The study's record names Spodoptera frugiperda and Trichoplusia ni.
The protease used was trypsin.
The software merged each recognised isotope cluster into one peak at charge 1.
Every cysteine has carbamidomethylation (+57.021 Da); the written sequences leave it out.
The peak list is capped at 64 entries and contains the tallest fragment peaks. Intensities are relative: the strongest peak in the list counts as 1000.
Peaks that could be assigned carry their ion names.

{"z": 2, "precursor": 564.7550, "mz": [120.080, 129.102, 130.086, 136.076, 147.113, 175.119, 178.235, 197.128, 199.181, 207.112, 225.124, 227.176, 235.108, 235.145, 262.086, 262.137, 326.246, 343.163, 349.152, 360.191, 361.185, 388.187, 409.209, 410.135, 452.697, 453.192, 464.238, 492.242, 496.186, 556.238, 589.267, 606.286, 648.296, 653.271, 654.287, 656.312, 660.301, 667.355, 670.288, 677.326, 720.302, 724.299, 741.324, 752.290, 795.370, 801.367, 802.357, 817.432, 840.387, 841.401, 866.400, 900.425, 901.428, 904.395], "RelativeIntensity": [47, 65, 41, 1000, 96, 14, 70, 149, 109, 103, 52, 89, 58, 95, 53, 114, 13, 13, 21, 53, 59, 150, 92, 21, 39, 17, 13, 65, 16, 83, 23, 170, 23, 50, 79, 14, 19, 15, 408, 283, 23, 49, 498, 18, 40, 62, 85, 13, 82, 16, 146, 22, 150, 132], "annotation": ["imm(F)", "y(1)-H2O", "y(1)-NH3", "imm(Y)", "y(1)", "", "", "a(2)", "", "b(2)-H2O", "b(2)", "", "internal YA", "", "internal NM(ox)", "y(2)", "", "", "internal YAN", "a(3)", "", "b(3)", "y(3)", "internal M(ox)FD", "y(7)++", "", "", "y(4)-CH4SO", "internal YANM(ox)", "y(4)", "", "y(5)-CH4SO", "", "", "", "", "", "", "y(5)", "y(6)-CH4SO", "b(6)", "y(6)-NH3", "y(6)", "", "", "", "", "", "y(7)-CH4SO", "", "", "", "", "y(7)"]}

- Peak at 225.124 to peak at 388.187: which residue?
  They sit 163.063 apart, and that matches tyrosine (Y) (residue mass 163.063).

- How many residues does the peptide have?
  It has 9 residues.

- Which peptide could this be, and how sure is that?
  (pyro)-QLYANM(ox)FDK (prob. 99%)

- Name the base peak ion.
  m/z 136.076 represents imm(Y), namely the immonium ion of tyrosine.

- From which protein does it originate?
  peptidylprolyl isomerase (LOC113493388, A0A7E5VFS7, Trichoplusia ni), residues 405 to 413.

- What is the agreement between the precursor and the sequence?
  The expected m/z is 564.7551, making the error -0.3 ppm.